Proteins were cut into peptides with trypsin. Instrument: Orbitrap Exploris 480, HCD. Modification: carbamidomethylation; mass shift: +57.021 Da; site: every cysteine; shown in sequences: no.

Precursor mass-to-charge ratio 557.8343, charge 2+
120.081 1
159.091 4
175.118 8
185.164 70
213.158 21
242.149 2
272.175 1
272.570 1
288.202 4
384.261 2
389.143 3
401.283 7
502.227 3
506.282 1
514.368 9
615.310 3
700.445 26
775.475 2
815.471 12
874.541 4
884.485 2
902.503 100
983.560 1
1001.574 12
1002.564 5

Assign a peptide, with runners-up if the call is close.
1. LVSDWLLIR, probability 99%

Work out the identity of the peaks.
159.09 Imm-W | 175.12 y1 | 185.16 a2 | 213.16 b2 | 288.20 y2 | 384.26 y3-NH3 | 389.14 int SDW | 401.28 y3 | 502.23 int SDWL | 514.37 y4 | 700.45 y5 | 815.47 y6 | 884.49 y7-H2O | 902.50 y7 | 983.56 y8-H2O | 1001.57 y8

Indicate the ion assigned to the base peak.
m/z 902.503 = y7; the last 7 residues (SDWLLIR), charge 1+.

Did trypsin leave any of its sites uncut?
No missed cleavages.